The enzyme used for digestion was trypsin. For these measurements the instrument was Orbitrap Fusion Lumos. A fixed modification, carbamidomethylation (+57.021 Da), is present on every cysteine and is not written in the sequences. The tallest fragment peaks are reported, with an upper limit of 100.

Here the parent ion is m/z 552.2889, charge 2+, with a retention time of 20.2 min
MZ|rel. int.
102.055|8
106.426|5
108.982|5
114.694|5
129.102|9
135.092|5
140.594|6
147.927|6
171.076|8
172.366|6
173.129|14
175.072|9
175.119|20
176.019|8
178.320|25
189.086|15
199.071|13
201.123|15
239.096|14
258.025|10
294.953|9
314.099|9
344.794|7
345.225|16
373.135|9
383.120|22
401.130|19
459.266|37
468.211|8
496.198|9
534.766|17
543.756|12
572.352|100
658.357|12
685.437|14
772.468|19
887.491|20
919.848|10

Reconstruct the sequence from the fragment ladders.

With m/z 552.2889 and charge 2+, the precursor has a neutral mass of 1102.563 Da.

Take water plus a proton (19.018) as the start and read the y series from the C-terminus:
y1 175.119: +156.101 = R
y3 345.225: +170.106 = a gap that could be A + V, or G + L/I
y4 459.266: +114.041 = N
y5 572.352: +113.086 = L/I
y6 685.437: +113.085 = L/I
y7 772.468: +87.031 = S
y8 887.491: +115.023 = D
From the last y ion to the intact peptide (MH+): 216.08 = a gap that could be D + T, or E + S

That gives <gap 216.08>DSLLN<gap 170.106>R; these steps do not settle the rest. Any L could be I.

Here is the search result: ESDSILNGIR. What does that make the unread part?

216.08: ES, 216.075 by calculation
170.106: GI, 170.106 by calculation
Total: 1102.562 Da calculated, 1102.563 Da from the precursor.

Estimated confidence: high, 99%
Identified fragments: 175.12 (y1) | 345.23 (y3) | 459.27 (y4) | 572.35 (y5) | 685.44 (y6) | 772.47 (y7) | 887.49 (y8) | 199.07 (b2-H2O) | 314.10 (b3-H2O) | 401.13 (b4-H2O) | 102.06 (a1) | 189.09 (a2) | 173.13 (SI-CO internal) | 201.12 (SI internal)